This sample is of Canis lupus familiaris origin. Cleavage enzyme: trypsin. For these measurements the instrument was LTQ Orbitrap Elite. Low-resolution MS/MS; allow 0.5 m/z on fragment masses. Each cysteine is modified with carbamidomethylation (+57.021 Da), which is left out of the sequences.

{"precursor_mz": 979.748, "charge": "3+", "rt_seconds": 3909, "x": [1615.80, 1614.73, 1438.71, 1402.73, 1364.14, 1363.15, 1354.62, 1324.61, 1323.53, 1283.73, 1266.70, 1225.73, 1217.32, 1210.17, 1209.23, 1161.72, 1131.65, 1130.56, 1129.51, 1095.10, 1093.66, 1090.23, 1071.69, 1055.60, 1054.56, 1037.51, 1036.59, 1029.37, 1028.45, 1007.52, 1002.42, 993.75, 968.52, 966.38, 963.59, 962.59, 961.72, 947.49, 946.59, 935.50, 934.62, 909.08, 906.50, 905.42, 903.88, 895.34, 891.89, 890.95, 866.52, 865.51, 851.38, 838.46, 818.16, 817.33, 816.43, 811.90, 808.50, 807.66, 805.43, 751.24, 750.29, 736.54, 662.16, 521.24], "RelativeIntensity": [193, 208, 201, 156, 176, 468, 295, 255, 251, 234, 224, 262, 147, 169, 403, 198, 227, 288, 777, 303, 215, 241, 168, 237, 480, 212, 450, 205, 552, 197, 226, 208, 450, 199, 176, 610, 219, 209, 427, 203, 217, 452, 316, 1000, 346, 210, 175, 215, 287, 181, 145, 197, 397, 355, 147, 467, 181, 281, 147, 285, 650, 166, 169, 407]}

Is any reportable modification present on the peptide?
No, none.

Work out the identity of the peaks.
521.24 → y3 +CWR
750.29 → y5 +ND
865.51 → y6 +D
1028.45 → y7 +Y
1129.51 → y8 +T
1266.70 → y9 +H
1323.53 → y10 +G
1438.71 → y11 +D
903.88 → y14++ +CAH
1161.72 → y18++
1225.73 → y20++ +GA
817.33 → y20+++
1363.15 → y22++ +CD
909.08 → y22+++
1614.73 → b14
1209.23 → b21++
751.24 → y5 isotope
1029.37 → y7 isotope
1130.56 → y8 isotope
1324.61 → y10 isotope
1615.80 → b14 isotope

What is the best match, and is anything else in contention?
VICDGAYRPVCAHDGHTYDNDCWR
Confidence: confident, 99%

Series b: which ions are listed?
b14 and b21.

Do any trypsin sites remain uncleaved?
None were missed.